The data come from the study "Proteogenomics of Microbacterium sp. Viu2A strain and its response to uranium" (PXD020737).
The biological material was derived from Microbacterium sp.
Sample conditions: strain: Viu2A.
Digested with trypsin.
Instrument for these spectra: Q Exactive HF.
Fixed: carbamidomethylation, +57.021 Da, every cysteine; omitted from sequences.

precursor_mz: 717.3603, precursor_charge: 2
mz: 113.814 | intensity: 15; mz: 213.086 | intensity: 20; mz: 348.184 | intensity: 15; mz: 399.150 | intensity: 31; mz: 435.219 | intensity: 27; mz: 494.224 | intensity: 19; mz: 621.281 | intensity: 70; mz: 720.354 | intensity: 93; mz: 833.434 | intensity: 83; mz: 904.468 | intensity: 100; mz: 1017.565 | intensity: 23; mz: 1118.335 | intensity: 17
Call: EGETLAIVGESGSGK (prob. 0.95); else EGETLALVGESGSGK (prob. 0.05)
Modified residues: none
Monoisotopic mass: 1432.7046 Da
Cleavages seen: 7 of 14
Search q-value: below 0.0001
Observed mass: 1432.706 Da
Order not fixed by the main ion series: E1-T4, G9-E10, G12-K15
Marked peaks, assuming the first: 348.18 (y4), 399.15 (b4-H2O), 435.22 (y5), 621.28 (y7), 720.35 (y8), 833.43 (y9), 904.47 (y10), 1017.57 (y11)